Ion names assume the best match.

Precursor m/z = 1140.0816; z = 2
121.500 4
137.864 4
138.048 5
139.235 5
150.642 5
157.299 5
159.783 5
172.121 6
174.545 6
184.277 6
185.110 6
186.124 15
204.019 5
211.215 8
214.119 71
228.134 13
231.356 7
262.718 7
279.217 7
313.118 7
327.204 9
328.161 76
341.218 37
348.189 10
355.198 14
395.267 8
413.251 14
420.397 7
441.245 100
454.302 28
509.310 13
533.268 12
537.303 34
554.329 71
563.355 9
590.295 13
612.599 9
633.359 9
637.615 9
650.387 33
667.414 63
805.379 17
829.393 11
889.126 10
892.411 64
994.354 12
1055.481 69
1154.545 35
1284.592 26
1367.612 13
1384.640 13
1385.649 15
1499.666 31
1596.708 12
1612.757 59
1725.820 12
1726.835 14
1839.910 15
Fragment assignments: [(348.189, "y(3) +NSK"), (533.268, "y(5) +GQ"), (590.295, "y(6) +G"), (805.379, "y(8) +NT"), (892.411, "y(9) +S"), (1055.481, "y(10) +Y"), (1154.545, "y(11) +V"), (1384.640, "y(13) +TE"), (1499.666, "y(14) +D"), (1612.757, "y(15) +L"), (1725.820, "y(16) +I"), (214.119, "b(2) +NV"), (328.161, "b(3) +N"), (441.245, "b(4) +L"), (554.329, "b(5) +L"), (667.414, "b(6) +I"), (1367.612, "y(13)-17"), (537.303, "b(5)-17"), (650.387, "b(6)-17"), (186.124, "a(2)"), (413.251, "a(4)"), (228.134, "internal NL"), (327.204, "internal VNL"), (341.218, "internal NLL"), (454.302, "internal NLLI"), (1385.649, "y(13) iso1"), (1726.835, "y(16) iso1")]
Shortlist:
1) NVNLLILDTEVYSNTGGQNSK, confident, 99%
Cleavages seen: 14 of 20 | Source protein: Pyruvate-flavodoxin oxidoreductase (THSYN_04340, A0A2K8U3Z8) | Protein positions: 1000-1020 | Order not shown by the fragments: N1-V2, T9-E10, N14-T15, G17-Q18, N19-K21

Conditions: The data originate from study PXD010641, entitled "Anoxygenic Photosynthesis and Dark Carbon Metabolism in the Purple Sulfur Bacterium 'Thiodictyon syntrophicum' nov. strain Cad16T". Material from Candidatus Thiodictyon syntrophicum str. Cad16 was analysed. Experimental condition: strain: Cad16T; genome: GCA_002813775.1; material: cells from in situ dialysis bag culture; medium: autotrophic Pfennig's medium II; setting: Lake Cadagno chemocline, in situ. The proteins had been digested by trypsin. MS/MS on Q Exactive, fragmentation by HCD.